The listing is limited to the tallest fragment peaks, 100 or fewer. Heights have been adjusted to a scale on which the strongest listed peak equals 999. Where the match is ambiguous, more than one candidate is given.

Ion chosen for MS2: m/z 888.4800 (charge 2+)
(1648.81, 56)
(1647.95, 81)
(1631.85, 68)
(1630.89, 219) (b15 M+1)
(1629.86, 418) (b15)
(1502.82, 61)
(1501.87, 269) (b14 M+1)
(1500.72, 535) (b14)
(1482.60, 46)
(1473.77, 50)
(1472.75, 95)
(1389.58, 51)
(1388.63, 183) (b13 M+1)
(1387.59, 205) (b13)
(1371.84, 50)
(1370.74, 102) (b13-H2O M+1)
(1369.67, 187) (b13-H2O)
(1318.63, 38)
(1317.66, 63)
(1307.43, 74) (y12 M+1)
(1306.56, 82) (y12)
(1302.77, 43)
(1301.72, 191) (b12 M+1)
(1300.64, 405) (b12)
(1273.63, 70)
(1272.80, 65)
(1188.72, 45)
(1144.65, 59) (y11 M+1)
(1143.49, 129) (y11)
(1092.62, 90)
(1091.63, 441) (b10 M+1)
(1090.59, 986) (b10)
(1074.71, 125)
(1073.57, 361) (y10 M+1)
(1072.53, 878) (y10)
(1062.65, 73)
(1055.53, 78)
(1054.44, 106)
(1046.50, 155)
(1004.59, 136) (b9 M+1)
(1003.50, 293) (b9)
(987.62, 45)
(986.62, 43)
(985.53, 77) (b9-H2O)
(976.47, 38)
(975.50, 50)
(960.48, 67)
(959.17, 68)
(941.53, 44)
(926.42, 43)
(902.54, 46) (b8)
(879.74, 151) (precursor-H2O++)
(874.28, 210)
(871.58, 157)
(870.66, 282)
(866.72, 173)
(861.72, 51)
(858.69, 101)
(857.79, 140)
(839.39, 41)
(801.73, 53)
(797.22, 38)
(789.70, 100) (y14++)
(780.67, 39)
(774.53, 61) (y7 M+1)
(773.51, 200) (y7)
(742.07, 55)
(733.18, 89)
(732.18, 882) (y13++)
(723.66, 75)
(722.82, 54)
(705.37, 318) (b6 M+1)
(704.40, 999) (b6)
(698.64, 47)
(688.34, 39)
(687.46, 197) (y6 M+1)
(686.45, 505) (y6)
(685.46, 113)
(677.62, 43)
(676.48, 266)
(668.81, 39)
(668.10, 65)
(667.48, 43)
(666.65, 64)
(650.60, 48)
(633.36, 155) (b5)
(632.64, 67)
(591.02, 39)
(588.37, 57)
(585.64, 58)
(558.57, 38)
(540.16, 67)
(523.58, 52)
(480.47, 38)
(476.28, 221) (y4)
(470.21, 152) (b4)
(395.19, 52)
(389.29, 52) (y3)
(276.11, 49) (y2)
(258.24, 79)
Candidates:
* VVDRYAPTTSPLSIEK, 0.99
Calculated mass: 1774.9465 Da
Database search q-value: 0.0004
Observed mass: 1774.945 Da
Residues the ladder does not order: P7-T8, P11-L12

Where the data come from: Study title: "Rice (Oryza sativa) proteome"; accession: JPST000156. Sampled organism(s): Oryza sativa. Sample details: material: undifferentiated cultured cells; extract: tryptic digest. The digestion used trypsin. Acquisition instrument: LTQ Orbitrap. Fragment m/z values are accurate only to about 0.5.